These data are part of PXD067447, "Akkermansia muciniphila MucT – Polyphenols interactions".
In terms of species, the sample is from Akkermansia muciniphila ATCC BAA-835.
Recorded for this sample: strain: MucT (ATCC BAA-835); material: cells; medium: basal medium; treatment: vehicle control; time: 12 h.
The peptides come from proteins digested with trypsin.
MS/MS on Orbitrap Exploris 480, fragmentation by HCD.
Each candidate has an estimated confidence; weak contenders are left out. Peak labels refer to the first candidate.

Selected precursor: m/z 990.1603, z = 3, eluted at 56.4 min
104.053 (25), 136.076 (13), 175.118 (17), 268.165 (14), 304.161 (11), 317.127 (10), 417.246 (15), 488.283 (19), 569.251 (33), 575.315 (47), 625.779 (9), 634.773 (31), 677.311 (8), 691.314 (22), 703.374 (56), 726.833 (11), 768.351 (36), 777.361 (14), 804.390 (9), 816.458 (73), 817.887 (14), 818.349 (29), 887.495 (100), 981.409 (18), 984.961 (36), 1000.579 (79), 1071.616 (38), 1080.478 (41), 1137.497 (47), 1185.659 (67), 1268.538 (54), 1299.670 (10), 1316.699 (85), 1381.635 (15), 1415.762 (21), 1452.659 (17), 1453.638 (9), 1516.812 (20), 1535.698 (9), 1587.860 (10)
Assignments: 175.118 is y1; 304.161 is y2; 417.246 is y3; 488.283 is y4; 575.315 is y5; 703.374 is y6; 816.458 is y7; 887.495 is y8; 1000.579 is y9; 1071.616 is y10; 1185.659 is y11; 1316.699 is y12; 1415.762 is y13; 1516.812 is y14; 1587.860 is y15; 818.349 is b8; 981.409 is b9; 1080.478 is b10; 1137.497 is b11; 569.251 is b11^2+; 1268.538 is b12; 634.773 is b12^2+; 1381.635 is b13; 691.314 is b13^2+; 1452.659 is b14; 726.833 is b14^2+; 777.361 is b15^2+; 984.961 is b19^2+; 1299.670 is y12-17; 1535.698 is b15-18; 768.351 is b15-18^2+; 817.887 is b16-18^2+; 317.127 is internal-MNA; 104.053 is imm(M); 136.076 is imm(Y)
Match: GMDRATADYVGMLATVMNALALQSALER
Estimated confidence: near certain
Chemical formula: C125H210N36O41S3
Calculated mass: 2967.4616 Da
Precursor mass error: -0.9 ppm
Matched intensity: 96%
Cleavages seen: 20 of 27
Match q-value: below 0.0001
Source protein: Uridylate kinase (pyrH, B2UKM0)
Location: 71-98
Observed mass: 2967.459 Da
Order not shown by the fragments: G1-D8